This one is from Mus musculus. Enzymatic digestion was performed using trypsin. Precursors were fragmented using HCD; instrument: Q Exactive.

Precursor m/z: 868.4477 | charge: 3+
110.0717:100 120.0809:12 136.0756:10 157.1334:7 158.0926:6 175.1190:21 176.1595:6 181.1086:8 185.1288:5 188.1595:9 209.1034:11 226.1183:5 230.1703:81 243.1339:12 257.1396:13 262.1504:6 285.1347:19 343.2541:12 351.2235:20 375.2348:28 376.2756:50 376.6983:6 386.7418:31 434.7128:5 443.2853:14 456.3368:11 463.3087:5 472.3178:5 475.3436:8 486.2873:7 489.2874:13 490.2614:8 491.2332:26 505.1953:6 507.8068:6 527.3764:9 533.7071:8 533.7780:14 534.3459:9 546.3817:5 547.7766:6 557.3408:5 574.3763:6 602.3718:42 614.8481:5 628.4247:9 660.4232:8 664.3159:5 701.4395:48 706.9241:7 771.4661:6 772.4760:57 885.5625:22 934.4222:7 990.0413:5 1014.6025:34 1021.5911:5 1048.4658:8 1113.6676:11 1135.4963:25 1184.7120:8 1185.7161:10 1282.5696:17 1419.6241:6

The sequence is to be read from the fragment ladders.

The precursor ion (m/z 868.4477, charge 3+) has a neutral mass of 2602.321 Da.

Here is the y series, read from the C-terminus and starting from water plus a proton (19.018):
y1 175.1190: +156.1012 = R
y2 262.1504: +87.0314 = S
y3 375.2348: +113.0844 = L/I
y4 490.2614: +115.0266 = D
y? 934.4222: +444.1608 = a gap that this step does not resolve
y? 1048.4658: +114.0436 = N
y? 1135.4963: +87.0305 = S
y? 1282.5696: +147.0733 = F
y? 1419.6241: +137.0545 = H
Between the last y ion and the whole peptide (MH+): 1183.70 = a gap that this step does not resolve

The b series is read from the N-terminus and starts from a proton (1.007):
b? 489.2874: +488.2801 = tentatively C(+57.02) + V, or M + Q, after taking off the terminal +229.16, order unknown
b? 602.3718: +113.0844 = L/I
b? 701.4395: +99.0677 = V
b? 772.4760: +71.0365 = A
b? 885.5625: +113.0865 = L/I
b? 1014.6025: +129.0400 = E
b? 1113.6676: +99.0651 = V
b? 1184.7120: +71.0444 = A

Result: <488.2801>LVALEVAHFSN<444.1608>DLSR, incomplete where a mass is shown. Leu and Ile weigh the same, so both are written L.

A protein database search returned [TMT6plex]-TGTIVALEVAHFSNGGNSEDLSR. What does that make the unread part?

[TMT6plex]-TGT accounts for the 488.2801 gap (calc. 488.280).
GGNSE accounts for the 444.1608 gap (calc. 444.160).
The whole peptide comes to 2602.319 Da, against 2602.321 measured.

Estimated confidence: high
Marked peaks: 110.0717: immonium H, 120.0809: immonium F, 157.1334: int(AL-CO), 158.0926: y1-NH3, 175.1190: y1, 181.1086: int(AH-CO), 185.1288: int(AL), 209.1034: int(AH), 230.1703: intact tag, 243.1339: int(LE), 257.1396: int(HF-CO), 262.1504: y2, 285.1347: int(HF), 375.2348: y3, 489.2874: b3, 490.2614: y4, 574.3763: a4, 602.3718: b4, 701.4395: b5, 772.4760: b6, 885.5625: b7, 934.4222: y9, 1014.6025: b8, 1048.4658: y10, 1113.6676: b9, 1135.4963: y11, 1184.7120: b10, 1185.7161: b10 isotope, 1282.5696: y12, 1419.6241: y13